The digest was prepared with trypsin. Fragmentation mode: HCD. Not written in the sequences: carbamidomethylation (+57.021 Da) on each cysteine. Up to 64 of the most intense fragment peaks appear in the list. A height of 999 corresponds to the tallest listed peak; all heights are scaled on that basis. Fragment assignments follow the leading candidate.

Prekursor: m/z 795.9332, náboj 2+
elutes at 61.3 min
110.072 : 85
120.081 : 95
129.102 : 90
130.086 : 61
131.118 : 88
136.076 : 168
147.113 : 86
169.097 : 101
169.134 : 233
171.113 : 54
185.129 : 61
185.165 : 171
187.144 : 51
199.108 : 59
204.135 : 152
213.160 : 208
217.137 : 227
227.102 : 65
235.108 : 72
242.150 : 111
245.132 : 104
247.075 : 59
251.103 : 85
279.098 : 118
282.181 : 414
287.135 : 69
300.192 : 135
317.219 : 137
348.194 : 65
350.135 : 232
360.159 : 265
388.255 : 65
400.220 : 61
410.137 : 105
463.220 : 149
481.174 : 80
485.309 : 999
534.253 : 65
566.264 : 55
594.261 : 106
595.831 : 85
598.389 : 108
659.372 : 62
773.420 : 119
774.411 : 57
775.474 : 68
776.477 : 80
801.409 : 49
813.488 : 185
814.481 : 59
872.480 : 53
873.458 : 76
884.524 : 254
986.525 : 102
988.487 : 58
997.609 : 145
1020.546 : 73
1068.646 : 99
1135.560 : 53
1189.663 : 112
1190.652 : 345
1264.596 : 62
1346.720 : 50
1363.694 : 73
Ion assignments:
  147.113 y_1
  204.135 y_2
  317.219 y_3
  388.255 y_4
  485.309 y_5
  598.389 y_6
  813.488 y_8
  884.524 y_9
  997.609 y_10
  1068.646 y_11
  1346.720 y_13
  245.132 b_2
  360.159 b_3
  594.261 b_5
  129.102 y_1-H2O
  130.086 y_1-NH3
  300.192 y_3-NH3
  217.137 a_2
  566.264 a_5
  169.097 PA internal
  171.113 LG internal
  185.129 AI internal
  235.108 YA internal
  247.075 MD internal
  251.103 DY-CO internal
  279.098 DY internal
  282.181 IPA internal
  287.135 ASQ internal
  348.194 YAI internal
  350.135 DYA internal
  400.220 IASQ internal
  410.137 MDY internal
  463.220 DYAI internal
  481.174 MDYA internal
  136.076 immonium Y
Top hit: LMDYAIASQIPALGK
Match confidence: 99%
PTMs: none
Error: +2.0 ppm
Share of listed intensity explained: 65%
Cleavages seen: 12 of 14
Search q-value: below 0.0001
Precursor neutral mass: 1589.852 Da
Order taken from the database: L1-M2, S8-Q9
Further peaks fit a co-eluting peptide: LQESEVHSIYTLNVNGQEVVK/3 at m/z 796.08, with b_2 242.150, y_6 659.372, y_7 773.420, y_8 872.480, y_9 986.525